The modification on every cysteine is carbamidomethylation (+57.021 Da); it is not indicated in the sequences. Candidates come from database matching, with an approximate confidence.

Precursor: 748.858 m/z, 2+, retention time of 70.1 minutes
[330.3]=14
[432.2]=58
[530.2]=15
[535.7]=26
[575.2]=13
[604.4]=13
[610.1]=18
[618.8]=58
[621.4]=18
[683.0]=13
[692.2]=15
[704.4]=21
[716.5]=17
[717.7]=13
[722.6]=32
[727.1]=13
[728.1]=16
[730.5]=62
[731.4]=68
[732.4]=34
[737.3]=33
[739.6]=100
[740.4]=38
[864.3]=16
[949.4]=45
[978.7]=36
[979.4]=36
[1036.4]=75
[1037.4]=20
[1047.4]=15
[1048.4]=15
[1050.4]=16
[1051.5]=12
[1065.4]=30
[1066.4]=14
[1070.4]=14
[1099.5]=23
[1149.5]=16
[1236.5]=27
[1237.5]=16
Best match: IFSIGDCNSAPTSK, probability 99%
PTMs: only the fixed ones | Monoisotopic mass: 1495.6977 Da | Matched intensity: 48% | Order not fixed by the main ion series: N8-A10, P11-K14
Fragment ions: y4 at 432.2, y7 at 704.4, y8 at 864.3, y9 at 979.4, y10 at 1036.4, y11 at 1149.5, y11^2+ at 575.2, y12 at 1236.5, y12^2+ at 618.8, y13^2+ at 692.2, b10 at 1065.4, b3-18 at 330.3, b10-18 at 1047.4, precursor-18^2+ at 739.6, y10 M+1 at 1037.4, b10 M+1 at 1066.4, y12 M+1 at 1237.5

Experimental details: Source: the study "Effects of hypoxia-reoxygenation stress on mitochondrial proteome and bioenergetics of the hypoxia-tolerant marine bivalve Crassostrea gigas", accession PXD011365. The analysed material came from Magallana gigas. The study asks how hypoxia-reoxygenation stress changes mitochondrial function and the mitochondrial proteome and phosphoproteome of the hypoxia-tolerant Pacific oyster. Gill mitochondria from oysters exposed to normoxia (control), 24 h hypoxia, or hypoxia followed by 1 h reoxygenation were analysed. Total mitochondrial proteome (n=3 per condition) and phosphoprotein-enriched fractions (n=5 per condition) were measured. Experimental condition: material: gill mitochondria; extract: phosphoprotein-enriched mitochondrial proteins. Protease: trypsin. Precursors were fragmented using CID. The fragment scans are low resolution (about ±0.5 m/z).